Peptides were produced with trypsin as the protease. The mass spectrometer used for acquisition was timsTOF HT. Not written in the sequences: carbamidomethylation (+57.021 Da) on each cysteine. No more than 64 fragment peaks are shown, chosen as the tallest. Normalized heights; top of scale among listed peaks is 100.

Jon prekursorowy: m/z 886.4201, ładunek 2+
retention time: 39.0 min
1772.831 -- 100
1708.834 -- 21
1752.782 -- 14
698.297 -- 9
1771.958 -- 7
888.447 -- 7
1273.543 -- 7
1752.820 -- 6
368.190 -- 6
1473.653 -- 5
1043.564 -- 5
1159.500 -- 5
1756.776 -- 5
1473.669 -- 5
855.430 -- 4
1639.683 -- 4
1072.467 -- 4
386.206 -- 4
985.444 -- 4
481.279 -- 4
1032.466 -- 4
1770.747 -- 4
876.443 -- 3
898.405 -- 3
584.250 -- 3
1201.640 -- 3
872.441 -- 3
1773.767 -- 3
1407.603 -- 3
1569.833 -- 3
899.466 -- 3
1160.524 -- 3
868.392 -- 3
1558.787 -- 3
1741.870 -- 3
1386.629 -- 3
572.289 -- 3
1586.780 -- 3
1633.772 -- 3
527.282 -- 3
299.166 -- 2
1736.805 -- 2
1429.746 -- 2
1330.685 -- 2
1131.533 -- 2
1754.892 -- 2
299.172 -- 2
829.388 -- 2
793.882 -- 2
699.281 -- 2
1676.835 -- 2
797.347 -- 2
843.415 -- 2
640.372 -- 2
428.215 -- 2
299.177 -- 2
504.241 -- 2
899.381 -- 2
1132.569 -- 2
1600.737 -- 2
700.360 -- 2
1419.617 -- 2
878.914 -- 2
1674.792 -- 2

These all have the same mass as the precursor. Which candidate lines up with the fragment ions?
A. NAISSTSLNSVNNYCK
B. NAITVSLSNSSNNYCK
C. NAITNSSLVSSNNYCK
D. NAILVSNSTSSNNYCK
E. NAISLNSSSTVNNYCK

Option E. The b and y ions that match come to 11 for A, 8 for B, 7 for C, 7 for D and 16 for E.

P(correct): 0.99
Annotated peaks: {"299.172": "b3", "368.190": "b4-H2O", "386.206": "b4", "481.279": "b5-H2O", "584.250": "y4", "698.297": "y5", "700.360": "b7", "793.882": "y14 2+", "797.347": "y6", "829.388": "y15 2+", "898.405": "y7", "985.444": "y8", "1072.467": "y9", "1159.500": "y10", "1273.543": "y11", "1386.629": "y12", "1473.669": "y13", "1586.780": "y14"}